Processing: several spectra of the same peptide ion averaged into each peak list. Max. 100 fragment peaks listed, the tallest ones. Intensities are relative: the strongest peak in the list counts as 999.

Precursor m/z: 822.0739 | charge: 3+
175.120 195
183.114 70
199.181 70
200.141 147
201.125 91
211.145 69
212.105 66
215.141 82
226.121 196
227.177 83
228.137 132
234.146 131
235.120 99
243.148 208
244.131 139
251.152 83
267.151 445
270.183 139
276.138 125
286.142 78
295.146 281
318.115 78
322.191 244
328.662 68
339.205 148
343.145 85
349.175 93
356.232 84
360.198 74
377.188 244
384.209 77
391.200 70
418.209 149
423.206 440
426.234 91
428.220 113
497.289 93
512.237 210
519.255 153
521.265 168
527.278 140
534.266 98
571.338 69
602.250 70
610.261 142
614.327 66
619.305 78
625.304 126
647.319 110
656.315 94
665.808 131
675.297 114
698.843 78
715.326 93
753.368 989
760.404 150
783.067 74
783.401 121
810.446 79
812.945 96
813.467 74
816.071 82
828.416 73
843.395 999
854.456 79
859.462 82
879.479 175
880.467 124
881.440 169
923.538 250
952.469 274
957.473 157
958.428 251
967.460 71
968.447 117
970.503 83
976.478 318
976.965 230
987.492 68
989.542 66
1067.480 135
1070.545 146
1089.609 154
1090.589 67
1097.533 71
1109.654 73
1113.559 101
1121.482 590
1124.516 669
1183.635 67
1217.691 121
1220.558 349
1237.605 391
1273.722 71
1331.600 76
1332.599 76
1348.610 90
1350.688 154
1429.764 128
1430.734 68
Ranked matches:
1. ILNK[Carboxy]PMNMQLLGDAQPHTGGER | 99%
Matched intensity: 36%
Bonds covered: 14 of 21
Source protein: ATP-dependent RNA helicase DeaD (deaD, P0A9P6)
Species: Escherichia coli
Order taken from the database: N3-K4, P5-N7, M8-Q9, G19-E21
Peak labels:
y(7): 753.368
y(11): 1124.516
y(12): 1237.605
y(12)-NH3: 1220.558
y(18)++: 976.478
y(9): 952.469
y(7)++: 377.188
y(18)++ 13C: 976.965
y(1): 175.120
y(8): 881.440
y(13): 1350.688
y(5): 519.255
y(4): 418.209
y(10): 1067.480
b(14)-H2O++: 783.401
b(7)++: 428.220
y(6): 656.315
internal PMNMQL: 715.326
internal PMN: 343.145
b(2): 227.177
p-H2O+++: 816.071
internal LGD: 286.142
y(12)++: 619.305
b(9)-NH3: 1097.533
y(18)-H2O++: 967.460
internal PMNMQ: 602.250
a(2): 199.181
y(6)++: 328.662
b(10)++: 614.327

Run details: The sample was sourced from Escherichia coli. Fragmentation | HCD.